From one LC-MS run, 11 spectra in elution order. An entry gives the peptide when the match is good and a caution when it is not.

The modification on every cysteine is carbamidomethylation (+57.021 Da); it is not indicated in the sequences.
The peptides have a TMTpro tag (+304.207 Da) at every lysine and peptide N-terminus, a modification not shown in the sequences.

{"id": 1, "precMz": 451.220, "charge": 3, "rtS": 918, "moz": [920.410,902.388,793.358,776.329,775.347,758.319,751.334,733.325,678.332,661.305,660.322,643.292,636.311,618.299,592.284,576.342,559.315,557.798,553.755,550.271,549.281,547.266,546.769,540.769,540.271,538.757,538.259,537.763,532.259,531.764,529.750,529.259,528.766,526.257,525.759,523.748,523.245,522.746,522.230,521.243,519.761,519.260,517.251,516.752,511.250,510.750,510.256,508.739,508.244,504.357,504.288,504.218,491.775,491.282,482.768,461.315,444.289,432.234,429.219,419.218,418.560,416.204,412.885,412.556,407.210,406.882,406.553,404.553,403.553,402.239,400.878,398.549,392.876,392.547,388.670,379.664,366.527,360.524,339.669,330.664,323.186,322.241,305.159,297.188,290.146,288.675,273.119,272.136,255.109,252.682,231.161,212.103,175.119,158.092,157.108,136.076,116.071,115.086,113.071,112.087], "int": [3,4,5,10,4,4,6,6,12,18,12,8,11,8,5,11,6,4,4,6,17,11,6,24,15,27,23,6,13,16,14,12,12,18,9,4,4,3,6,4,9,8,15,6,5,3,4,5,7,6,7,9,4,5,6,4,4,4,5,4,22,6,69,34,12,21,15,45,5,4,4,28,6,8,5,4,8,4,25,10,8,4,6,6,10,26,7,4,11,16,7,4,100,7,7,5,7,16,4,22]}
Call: RDS(ph)YRDR (98%)
PTMs: phosphorylation on S3 | Elemental formula: C46[13C]7H88N17[15N]2O20P | Measured neutral mass: 1350.638 Da
Identified fragments:
112.087  R-NH3 immonium
136.076  Y immonium
157.108  y(1)-H2O
158.092  y(1)-NH3
175.119  y(1)
231.161  b(1)++
272.136  y(2)-H2O
273.119  y(2)-NH3
288.675  b(2)++
290.146  y(2)
305.159  y(4)++
323.186  b(3)-H3PO4++
339.669  y(5)-H3PO4++
418.560  precursor-H3PO4+++
429.219  y(3)-NH3
461.315  b(1)
482.768  b(5)-H3PO4++
522.746  b(5)-H2O++
523.245  b(5)-NH3++
523.748  b(5)-NH3++ 13C
559.315  b(2)-NH3
576.342  b(2)
592.284  y(4)-NH3
678.332  y(5)-H3PO4
793.358  y(6)-H3PO4

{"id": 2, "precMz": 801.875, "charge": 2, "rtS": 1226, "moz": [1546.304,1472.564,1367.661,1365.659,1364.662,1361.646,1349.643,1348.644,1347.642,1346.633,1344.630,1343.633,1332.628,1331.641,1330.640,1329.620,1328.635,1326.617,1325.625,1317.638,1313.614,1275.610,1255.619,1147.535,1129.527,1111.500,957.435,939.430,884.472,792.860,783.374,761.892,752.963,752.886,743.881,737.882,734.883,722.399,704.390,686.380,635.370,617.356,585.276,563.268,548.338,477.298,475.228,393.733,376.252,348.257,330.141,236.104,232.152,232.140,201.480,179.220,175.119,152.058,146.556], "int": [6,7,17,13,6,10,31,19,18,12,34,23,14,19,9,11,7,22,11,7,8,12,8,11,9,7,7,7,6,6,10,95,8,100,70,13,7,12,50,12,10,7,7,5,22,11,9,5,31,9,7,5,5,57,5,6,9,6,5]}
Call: ATASSPT(ph)QQDGR (70%); alternatively ATASS(ph)PTQQDGR (30%)
These differ only in where the modification sits.
Measured neutral mass: 1601.735 Da
Identified fragments under the best match:
175.119  y(1)
232.140  y(2)
330.141  y(3)-NH3
348.257  a(1)
376.252  b(1)
475.228  y(4)
477.298  b(2)
548.338  b(3)
585.276  y(5)-H2O
617.356  b(4)-H2O
635.370  b(4)
704.390  b(5)-H2O
722.399  b(5)
752.886  precursor-H3PO4++
783.374  y(7)-H3PO4
792.860  precursor-H2O++
957.435  y(9)-H3PO4
1111.500  b(8)-NH3
1129.527  y(11)-H3PO4
1330.640  b(11)-H3PO4

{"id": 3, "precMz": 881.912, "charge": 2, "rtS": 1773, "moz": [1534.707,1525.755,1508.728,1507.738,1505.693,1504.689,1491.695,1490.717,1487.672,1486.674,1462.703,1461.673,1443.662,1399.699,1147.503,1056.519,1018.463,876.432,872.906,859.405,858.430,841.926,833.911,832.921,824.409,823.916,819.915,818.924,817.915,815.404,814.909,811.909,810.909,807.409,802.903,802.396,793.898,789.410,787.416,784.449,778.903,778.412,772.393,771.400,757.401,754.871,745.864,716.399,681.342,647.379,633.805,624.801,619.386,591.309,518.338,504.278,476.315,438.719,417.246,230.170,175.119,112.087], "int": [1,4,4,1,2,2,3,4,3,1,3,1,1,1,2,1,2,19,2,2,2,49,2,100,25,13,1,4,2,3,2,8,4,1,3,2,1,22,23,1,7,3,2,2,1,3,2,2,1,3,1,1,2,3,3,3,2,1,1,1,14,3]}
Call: GRECS(ph)PTSSLER (99%)
PTMs: phosphorylation on S5 | Elemental formula: C61[13C]7H117N20[15N]2O28PS | Measured neutral mass: 1761.809 Da
Identified fragments:
112.087  R-NH3 immonium
175.119  y(1)
417.246  y(3)
504.278  y(4)
518.338  b(2)
591.309  y(5)
619.386  a(3)
624.801  b(9)-H3PO4++
647.379  b(3)
681.342  b(10)-H3PO4++
745.864  b(11)-H3PO4++
771.400  y(7)-H2O
789.410  y(7)
807.409  b(4)
832.921  precursor-H3PO4++
858.430  y(8)-H3PO4
872.906  precursor-H2O++
876.432  b(5)-H3PO4
1018.463  y(9)-H3PO4
1147.503  y(10)-H3PO4
1490.717  b(11)-H3PO4

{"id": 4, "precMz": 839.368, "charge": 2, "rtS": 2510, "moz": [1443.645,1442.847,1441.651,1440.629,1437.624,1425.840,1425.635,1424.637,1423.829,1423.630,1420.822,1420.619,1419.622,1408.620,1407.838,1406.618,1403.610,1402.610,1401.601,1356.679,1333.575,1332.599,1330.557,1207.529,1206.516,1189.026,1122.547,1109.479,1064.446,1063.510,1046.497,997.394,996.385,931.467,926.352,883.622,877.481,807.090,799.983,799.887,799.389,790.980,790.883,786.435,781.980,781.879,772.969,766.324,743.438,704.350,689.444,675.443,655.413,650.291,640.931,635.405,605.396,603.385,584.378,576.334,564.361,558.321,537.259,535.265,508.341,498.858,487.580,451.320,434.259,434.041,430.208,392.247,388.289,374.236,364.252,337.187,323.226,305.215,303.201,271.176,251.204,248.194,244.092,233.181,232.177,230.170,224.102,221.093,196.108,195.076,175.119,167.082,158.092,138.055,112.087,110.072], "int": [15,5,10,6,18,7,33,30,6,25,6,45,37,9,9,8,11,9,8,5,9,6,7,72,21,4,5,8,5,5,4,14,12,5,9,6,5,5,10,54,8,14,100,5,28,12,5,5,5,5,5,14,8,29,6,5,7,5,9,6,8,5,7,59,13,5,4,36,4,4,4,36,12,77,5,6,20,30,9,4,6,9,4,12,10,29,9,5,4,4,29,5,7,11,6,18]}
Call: S(ph)PLACDDCSLR (90%)
PTMs: phosphorylation on S1 | Elemental formula: C58[13C]7H110N17[15N]2O26PS2 | Measured neutral mass: 1676.721 Da
Identified fragments:
112.087  R-NH3 immonium
158.092  y(1)-NH3
175.119  y(1)
271.176  y(2)-NH3
305.215  whole tag
535.265  y(4)
584.378  b(3)-H3PO4
650.291  y(5)
655.413  b(4)-H3PO4
996.385  y(8)
997.394  y(8) 13C
1109.479  y(9)
1206.516  y(10)

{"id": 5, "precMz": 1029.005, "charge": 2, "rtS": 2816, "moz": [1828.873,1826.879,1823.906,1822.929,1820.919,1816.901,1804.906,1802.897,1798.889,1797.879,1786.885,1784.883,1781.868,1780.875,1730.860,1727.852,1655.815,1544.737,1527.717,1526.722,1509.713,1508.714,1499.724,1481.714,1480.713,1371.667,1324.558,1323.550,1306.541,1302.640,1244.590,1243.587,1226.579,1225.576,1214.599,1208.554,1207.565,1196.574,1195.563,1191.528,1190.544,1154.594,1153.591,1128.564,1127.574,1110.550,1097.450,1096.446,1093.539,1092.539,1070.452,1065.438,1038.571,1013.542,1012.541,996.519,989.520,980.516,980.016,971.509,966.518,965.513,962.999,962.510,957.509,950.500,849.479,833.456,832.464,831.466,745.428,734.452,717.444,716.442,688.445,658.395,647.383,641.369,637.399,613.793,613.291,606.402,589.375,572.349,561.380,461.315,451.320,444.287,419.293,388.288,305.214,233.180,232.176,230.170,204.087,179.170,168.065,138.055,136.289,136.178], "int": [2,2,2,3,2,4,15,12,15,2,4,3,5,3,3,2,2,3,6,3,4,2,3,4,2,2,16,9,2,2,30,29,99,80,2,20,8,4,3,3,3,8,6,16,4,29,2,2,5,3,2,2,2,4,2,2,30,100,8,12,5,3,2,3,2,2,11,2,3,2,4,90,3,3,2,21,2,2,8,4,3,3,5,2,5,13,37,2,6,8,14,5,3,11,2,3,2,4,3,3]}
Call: RQS(ph)SSYDDPWK (65%); alternatively RQSS(ph)SYDDPWK (30%)
These differ only in where the modification sits.
Measured neutral mass: 2055.995 Da
Identified fragments under the best match:
305.214  whole tag
451.320  y(1)
461.315  b(1)
561.380  a(2)
572.349  b(2)-NH3
589.375  b(2)
613.291  b(8)-H3PO4++
613.793  b(8)-H3PO4++ 13C
637.399  y(2)
658.395  b(3)-H3PO4
716.442  y(3)-H2O
734.452  y(3)
745.428  b(4)-H3PO4
831.466  y(4)-H2O
832.464  b(5)-H3PO4
849.479  y(4)
980.016  precursor-H3PO4++
1110.550  b(7)-H3PO4
1127.574  y(6)
1214.599  y(7)
1225.576  b(8)-H3PO4
1226.579  b(8)-H3PO4 13C
1323.550  b(8)
1508.714  b(10)-H3PO4

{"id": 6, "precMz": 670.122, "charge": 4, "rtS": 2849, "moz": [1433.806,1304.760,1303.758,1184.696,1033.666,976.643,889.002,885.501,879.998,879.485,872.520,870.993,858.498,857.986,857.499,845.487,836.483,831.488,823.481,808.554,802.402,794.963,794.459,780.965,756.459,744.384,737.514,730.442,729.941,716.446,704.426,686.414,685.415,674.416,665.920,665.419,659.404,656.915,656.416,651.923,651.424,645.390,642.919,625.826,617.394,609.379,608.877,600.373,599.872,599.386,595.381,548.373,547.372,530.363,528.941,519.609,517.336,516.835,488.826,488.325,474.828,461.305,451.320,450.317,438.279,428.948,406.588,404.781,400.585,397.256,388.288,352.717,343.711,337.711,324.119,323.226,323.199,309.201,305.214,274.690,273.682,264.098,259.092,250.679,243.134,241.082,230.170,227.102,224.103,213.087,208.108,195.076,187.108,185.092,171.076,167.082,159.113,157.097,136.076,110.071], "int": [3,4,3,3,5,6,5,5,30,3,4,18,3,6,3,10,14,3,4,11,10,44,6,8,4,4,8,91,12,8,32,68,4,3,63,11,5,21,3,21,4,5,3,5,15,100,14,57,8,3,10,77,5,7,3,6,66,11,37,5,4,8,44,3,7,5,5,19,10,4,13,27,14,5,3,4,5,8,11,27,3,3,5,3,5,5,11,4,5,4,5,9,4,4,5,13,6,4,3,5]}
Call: KAPAGPSLEETSVSS(ph)PK (99%)
PTMs: phosphorylation on S15 | Elemental formula: C96[13C]21H197N22[15N]6O39P | Measured neutral mass: 2676.459 Da
Identified fragments:
157.097  internal PS-CO
159.113  internal SV-CO
167.082  internal PS-H2O
185.092  internal PS
187.108  internal SV
241.082  internal EE-H2O
243.134  internal LE
259.092  internal EE
274.690  y(2)++
305.214  whole tag
309.201  y(3)-H3PO4++
352.717  y(4)-H3PO4++
404.781  b(2)++
451.320  y(1)
488.826  b(4)++
517.336  b(5)++
530.363  y(2)-H2O
548.373  y(2)
600.373  b(7)-H2O++
609.379  b(7)++
617.394  y(3)-H3PO4
656.915  b(8)-H2O++
665.920  b(8)++
704.426  y(4)-H3PO4
730.442  b(9)++
737.514  b(1)
794.963  b(10)++
802.402  y(4)
808.554  b(2)
836.483  b(11)-H2O++
845.487  b(11)++
879.998  b(12)-H2O++
889.002  b(12)++
976.643  b(4)
1033.666  b(5)

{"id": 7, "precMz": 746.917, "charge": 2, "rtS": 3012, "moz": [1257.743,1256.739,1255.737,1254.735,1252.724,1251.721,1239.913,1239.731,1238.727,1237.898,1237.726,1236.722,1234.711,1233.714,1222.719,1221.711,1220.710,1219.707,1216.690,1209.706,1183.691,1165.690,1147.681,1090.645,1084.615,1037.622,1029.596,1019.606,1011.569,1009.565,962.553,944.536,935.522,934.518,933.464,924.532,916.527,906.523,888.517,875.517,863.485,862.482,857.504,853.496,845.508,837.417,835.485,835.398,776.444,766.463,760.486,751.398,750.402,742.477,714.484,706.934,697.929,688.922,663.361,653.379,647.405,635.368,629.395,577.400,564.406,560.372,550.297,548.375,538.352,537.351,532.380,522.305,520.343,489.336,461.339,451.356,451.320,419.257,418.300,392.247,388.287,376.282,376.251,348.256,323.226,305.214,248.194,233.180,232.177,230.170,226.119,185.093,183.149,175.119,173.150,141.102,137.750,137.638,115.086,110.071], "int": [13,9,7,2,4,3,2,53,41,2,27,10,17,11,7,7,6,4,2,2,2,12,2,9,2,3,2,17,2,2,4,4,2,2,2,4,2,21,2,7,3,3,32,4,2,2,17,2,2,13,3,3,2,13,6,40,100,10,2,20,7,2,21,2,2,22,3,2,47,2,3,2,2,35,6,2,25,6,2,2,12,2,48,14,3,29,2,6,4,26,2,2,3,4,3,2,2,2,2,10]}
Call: ALAS(ph)IDSK (99%)
PTMs: phosphorylation on S4 | Elemental formula: C50[13C]14H112N11[15N]4O22P | Measured neutral mass: 1491.819 Da
Identified fragments:
305.214  whole tag
348.256  a(1)
376.251  b(1)
451.320  y(1)
461.339  a(2)
489.336  b(2)
520.343  y(2)-H2O
532.380  a(3)
538.352  y(2)
560.372  b(3)
629.395  b(4)-H3PO4
635.368  y(3)-H2O
653.379  y(3)
697.929  precursor-H3PO4++
742.477  b(5)-H3PO4
766.463  y(4)
835.485  y(5)-H3PO4
857.504  b(6)-H3PO4
906.523  y(6)-H3PO4
933.464  y(5)
944.536  b(7)-H3PO4
1019.606  y(7)-H3PO4

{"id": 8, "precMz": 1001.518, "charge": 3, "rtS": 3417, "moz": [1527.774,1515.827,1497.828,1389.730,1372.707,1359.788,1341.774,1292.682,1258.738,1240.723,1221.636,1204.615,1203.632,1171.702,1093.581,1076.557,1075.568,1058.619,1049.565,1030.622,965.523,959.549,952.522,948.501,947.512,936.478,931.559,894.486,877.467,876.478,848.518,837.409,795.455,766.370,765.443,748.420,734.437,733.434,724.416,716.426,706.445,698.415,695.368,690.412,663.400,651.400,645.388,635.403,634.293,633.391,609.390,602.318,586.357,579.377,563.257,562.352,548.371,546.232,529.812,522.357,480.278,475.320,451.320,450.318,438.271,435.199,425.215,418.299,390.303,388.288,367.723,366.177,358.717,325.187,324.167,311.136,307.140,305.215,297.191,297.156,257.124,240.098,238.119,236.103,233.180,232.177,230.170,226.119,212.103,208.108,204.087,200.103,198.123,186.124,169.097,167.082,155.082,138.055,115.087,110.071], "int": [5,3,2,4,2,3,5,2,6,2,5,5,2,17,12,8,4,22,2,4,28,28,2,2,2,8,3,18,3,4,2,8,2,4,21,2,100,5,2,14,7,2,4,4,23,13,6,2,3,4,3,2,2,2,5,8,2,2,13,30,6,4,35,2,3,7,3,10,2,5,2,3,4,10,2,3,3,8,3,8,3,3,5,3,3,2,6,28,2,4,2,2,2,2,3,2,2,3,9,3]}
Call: LGSTAPQVLSTSS(ph)PAQQAENEAK (75%); alternatively LGSTAPQVLSTS(ph)SPAQQAENEAK (15%)
These differ only in where the modification sits.
Measured neutral mass: 3001.532 Da
Identified fragments under the best match:
169.097  internal AP
198.123  internal PQ-CO
200.103  internal AQ
226.119  internal PQ
257.124  internal QQ
297.156  internal APQ
305.215  whole tag
325.187  internal PQV
390.303  a(1)
418.299  b(1)
425.215  internal PAQQ
438.271  internal PQVL
451.320  y(1)
475.320  b(2)
522.357  y(2)
562.352  b(3)
602.318  y(8)-H2O++
633.391  y(3)-H2O
635.403  a(4)
645.388  b(4)-H2O
651.400  y(3)
663.400  b(4)
695.368  y(10)++
706.445  a(5)
716.426  b(5)-H2O
734.437  b(5)
748.420  y(4)-NH3
765.443  y(4)
876.478  y(5)-H2O
877.467  y(5)-NH3
894.486  y(5)
931.559  a(7)
947.512  y(6)-H2O
948.501  y(6)-NH3
959.549  b(7)
965.523  y(6)
1030.622  a(8)
1058.619  b(8)
1075.568  y(7)-H2O
1076.557  y(7)-NH3
1093.581  y(7)
1171.702  b(9)
1203.632  y(8)-H2O
1204.615  y(8)-NH3
1221.636  y(8)
1240.723  b(10)-H2O
1258.738  b(10)
1292.682  y(9)
1341.774  b(11)-H2O
1359.788  b(11)
1372.707  y(10)-NH3
1389.730  y(10)
1515.827  b(13)-H3PO4

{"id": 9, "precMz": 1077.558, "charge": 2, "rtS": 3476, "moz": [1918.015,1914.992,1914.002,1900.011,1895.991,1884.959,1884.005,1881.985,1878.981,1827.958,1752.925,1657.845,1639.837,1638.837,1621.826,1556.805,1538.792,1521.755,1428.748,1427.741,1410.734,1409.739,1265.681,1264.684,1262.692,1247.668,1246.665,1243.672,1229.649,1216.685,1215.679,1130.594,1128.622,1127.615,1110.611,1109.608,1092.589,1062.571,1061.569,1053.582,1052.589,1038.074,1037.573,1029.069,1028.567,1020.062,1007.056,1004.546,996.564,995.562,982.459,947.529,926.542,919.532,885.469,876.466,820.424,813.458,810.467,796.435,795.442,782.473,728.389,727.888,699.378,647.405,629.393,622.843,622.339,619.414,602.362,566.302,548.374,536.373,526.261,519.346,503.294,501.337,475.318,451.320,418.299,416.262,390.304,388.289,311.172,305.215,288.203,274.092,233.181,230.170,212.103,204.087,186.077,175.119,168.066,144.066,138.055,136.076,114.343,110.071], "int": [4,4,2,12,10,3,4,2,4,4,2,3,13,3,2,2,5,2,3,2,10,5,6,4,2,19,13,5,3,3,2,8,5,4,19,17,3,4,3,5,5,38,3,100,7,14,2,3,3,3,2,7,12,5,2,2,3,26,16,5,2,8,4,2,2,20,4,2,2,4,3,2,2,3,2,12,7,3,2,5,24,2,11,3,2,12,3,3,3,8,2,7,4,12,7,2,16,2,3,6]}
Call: LTQYHGGS(ph)LPNVSQLR (99%)
PTMs: phosphorylation on S8 | Elemental formula: C85[13C]7H150N25[15N]2O30P | Measured neutral mass: 2153.101 Da
Identified fragments:
110.071  H immonium
136.076  Y immonium
175.119  y(1)
288.203  y(2)
305.215  whole tag
311.172  internal PNV
390.304  a(1)
416.262  y(3)
418.299  b(1)
501.337  b(2)-H2O
503.294  y(4)
519.346  b(2)
526.261  internal PNVSQ
602.362  y(5)
619.414  a(3)
622.339  b(9)-H3PO4++
622.843  b(9)-H3PO4++ 13C
629.393  b(3)-H2O
647.405  b(3)
699.378  y(6)-NH3
727.888  b(11)-H3PO4++
782.473  a(4)
795.442  y(7)-H2O
796.435  y(7)-NH3
810.467  b(4)
813.458  y(7)
919.532  a(5)
926.542  y(8)
947.529  b(5)
995.562  y(9)-H3PO4
996.564  y(9)-H3PO4 13C
1004.546  b(6)
1028.567  precursor-H3PO4++
1052.589  y(10)-H3PO4
1061.569  b(7)
1109.608  y(11)-H3PO4
1110.611  y(11)-H3PO4 13C
1130.594  b(8)-H3PO4
1243.672  b(9)-H3PO4
1246.665  y(12)-H3PO4
1247.668  y(12)-H3PO4 13C
1409.739  y(13)-H3PO4
1638.837  y(15)-H3PO4

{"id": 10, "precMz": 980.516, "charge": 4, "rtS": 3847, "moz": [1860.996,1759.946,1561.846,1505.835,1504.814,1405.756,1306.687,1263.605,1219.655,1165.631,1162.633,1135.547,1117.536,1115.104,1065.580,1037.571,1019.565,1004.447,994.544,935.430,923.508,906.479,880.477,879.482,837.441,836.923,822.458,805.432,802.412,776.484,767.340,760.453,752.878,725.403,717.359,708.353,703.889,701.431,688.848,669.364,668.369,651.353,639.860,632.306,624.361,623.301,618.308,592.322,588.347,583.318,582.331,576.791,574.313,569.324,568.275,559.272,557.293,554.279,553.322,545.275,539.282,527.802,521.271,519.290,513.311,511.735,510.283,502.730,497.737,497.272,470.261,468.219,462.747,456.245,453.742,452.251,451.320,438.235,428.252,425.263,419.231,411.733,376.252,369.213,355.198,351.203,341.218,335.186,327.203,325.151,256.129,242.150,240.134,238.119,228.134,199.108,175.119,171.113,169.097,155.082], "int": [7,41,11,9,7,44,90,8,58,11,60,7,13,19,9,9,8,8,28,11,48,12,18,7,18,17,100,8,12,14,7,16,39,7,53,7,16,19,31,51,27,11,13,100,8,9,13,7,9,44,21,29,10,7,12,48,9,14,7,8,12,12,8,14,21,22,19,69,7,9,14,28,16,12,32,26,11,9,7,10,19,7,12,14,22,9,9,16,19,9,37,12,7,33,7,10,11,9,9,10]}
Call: AHS(ph)SPASLQLGAVSPGTLTPTGVVSGPAATPTAQHLR (55%); alternatively AHSS(ph)PASLQLGAVSPGTLTPTGVVSGPAATPTAQHLR (45%)
These differ only in where the modification sits.
Measured neutral mass: 3918.035 Da
Identified fragments under the best match:
155.082  internal PG
169.097  internal PA
171.113  internal LG
175.119  y(1)
199.108  internal TP
228.134  internal GAV
238.119  internal SPA-H2O
240.134  internal PAA
242.150  internal LQ
256.129  internal SPA
335.186  b(4)-H3PO4++
341.218  internal LGAV
355.198  internal AVSP
369.213  internal PASL
376.252  b(1)
411.733  y(7)++
419.231  b(6)-H3PO4++
425.263  y(3)
438.235  internal PAATP
453.742  y(8)-NH3++
462.747  b(7)-H3PO4++
468.219  b(6)++
470.261  internal PGTLT
497.272  internal PASLQ
502.730  b(7)-H2O++
511.735  b(7)++
513.311  b(2)
519.290  b(8)-H3PO4++
539.282  internal PAATPT
553.322  y(4)
559.272  b(8)-H2O++
568.275  b(8)++
582.331  b(3)-H3PO4
583.318  b(9)-H3PO4++
623.301  b(9)-H2O++
624.361  y(5)
632.306  b(9)++
639.860  b(10)-H3PO4++
668.369  b(11)-H3PO4++
669.364  b(4)-H3PO4
688.848  b(10)++
703.889  b(12)-H3PO4++
708.353  b(11)-H2O++
717.359  b(11)++
725.403  y(6)
752.878  b(12)++
767.340  b(4)
802.412  b(13)++
805.432  y(7)-NH3
822.458  y(7)
836.923  b(14)-H2O++
880.477  y(18)++
906.479  y(8)-NH3
923.508  y(8)
935.430  b(6)
994.544  y(9)
1004.447  b(7)-H2O
1037.571  b(8)-H3PO4
1065.580  y(10)
1115.104  y(23)++
1117.536  b(8)-H2O
1135.547  b(8)
1162.633  y(11)
1165.631  b(9)-H3PO4
1219.655  y(12)
1263.605  b(9)
1306.687  y(13)
1405.756  y(14)
1504.814  y(15)
1505.835  b(13)-H3PO4
1561.846  y(16)
1759.946  y(18)
1860.996  y(19)

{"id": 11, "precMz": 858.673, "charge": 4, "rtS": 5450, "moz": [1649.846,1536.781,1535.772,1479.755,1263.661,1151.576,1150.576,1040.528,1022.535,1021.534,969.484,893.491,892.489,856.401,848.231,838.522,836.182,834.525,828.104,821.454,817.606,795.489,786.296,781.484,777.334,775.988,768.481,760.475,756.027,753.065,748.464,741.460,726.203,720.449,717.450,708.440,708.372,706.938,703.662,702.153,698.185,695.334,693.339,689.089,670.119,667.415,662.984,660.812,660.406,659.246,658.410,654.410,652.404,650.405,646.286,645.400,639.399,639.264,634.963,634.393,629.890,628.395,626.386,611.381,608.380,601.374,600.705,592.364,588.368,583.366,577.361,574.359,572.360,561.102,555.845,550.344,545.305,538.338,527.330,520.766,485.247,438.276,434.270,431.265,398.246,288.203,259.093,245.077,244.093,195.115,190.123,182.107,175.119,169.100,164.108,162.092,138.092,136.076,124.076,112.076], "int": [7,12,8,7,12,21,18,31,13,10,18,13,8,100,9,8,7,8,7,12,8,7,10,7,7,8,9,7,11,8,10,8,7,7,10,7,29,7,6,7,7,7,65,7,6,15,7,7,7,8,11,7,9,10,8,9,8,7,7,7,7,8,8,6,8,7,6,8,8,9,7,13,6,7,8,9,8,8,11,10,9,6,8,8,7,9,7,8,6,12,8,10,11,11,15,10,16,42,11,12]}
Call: TGDDYIAIGADEEELGSQIEEAIYQEIR (99%)
PTMs: only the fixed ones | Elemental formula: C142[13C]7H232N34[15N]2O56 | Measured neutral mass: 3430.663 Da
Identified fragments:
136.076  Y immonium
175.119  y(1)
244.093  internal GAD
288.203  y(2)
545.305  y(4)
693.339  b(4)
708.372  y(5)
821.454  y(6)
856.401  b(5)
892.489  y(7)
969.484  b(6)
1021.534  y(8)
1040.528  b(7)
1150.576  y(9)
1151.576  y(9) 13C
1263.661  y(10)
1535.772  y(13)
1536.781  y(13) 13C

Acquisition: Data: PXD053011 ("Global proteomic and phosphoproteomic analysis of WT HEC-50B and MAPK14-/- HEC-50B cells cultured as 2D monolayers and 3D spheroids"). organism=Homo sapiens. Sample details: strain: HEC-50B; material: cells; time: 12 days culture; extract: phosphopeptides (Fe-NTA enrichment); mixed conditions: wild type and MAPK14 knockout, 2D monolayer and 3D spheroid; fraction: 4. Proteins were digested with trypsin. Spectra from Orbitrap Exploris 480, fragmentation method HCD.